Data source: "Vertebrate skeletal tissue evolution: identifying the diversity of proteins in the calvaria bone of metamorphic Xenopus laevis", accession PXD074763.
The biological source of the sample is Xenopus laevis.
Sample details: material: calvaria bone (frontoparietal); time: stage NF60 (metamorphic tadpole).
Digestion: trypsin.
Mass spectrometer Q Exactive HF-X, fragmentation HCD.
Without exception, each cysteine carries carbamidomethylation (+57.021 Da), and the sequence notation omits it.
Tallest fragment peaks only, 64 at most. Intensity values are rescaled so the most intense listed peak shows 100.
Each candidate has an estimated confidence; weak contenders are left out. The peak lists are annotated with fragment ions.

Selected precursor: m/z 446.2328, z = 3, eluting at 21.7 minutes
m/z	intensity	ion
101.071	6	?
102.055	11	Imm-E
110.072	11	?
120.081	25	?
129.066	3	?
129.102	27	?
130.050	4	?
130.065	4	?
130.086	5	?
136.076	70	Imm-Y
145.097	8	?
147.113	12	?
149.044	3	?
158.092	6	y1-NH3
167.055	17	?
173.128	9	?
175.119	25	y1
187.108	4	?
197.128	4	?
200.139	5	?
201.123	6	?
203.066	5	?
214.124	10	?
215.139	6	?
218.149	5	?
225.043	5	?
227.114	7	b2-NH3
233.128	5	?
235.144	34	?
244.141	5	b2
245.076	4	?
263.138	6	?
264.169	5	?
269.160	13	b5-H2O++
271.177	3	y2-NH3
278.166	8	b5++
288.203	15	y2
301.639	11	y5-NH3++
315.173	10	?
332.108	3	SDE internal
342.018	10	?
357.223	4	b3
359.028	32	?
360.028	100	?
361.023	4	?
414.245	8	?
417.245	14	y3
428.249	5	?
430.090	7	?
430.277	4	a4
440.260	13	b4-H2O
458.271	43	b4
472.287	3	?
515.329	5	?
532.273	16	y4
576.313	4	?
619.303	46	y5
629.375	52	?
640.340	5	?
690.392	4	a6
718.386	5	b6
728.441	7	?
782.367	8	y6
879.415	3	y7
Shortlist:
* SRLTPYSDEIR [0.99]
Modifications: none | Theoretical neutral mass: 1335.6783 Da | Precursor mass error: -1.3 ppm | Cleavages seen: 9 of 10 | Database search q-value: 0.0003 | Organism: Xenopus laevis | Observed mass: 1335.677 Da | Order taken from the database: S1-R2